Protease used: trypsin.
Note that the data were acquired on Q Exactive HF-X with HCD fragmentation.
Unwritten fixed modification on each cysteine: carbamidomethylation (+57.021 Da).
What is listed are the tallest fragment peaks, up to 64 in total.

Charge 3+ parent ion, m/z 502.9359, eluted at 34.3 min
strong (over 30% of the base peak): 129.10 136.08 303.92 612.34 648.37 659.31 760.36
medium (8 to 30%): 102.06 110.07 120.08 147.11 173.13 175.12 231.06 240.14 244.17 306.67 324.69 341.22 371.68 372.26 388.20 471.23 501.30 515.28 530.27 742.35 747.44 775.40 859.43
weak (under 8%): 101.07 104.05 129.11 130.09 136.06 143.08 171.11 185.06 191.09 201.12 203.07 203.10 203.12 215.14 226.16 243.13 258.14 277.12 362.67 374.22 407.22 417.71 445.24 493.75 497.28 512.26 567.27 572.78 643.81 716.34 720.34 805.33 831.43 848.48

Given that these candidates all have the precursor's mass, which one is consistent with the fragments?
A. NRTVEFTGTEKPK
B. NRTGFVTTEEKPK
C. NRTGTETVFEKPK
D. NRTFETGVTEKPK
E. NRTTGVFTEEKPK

C
Matched b and y ions stand at 4 for A, 4 for B, 13 for C, 4 for D and 5 for E.

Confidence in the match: confident
Fragment ions: 129.10 [y1-H2O] | 648.37 [y5] | 760.36 [b7] | 659.31 [b6] | 244.17 [y2] | 120.08 [imm(F)] | 742.35 [b7-H2O] | 102.06 [imm(E)] | 324.69 [y5++] | 501.30 [y4] | 747.44 [y6] | 859.43 [b8] | 530.27 [b5] | 147.11 [y1] | 371.68 [b7-H2O++] | 372.26 [y3] | 226.16 [y2-H2O] | 130.09 [y1-NH3] | 848.48 [y7] | 374.22 [y6++] | 512.26 [b5-H2O] | 129.11 [imm(R)] | 831.43 [a8]
Another precursor seems to contribute: DDYPSSPPK [z=2] - 231.06 [b2] | 341.22 [y3] | 515.28 [y5] | 612.34 [y6] | 775.40 [y7]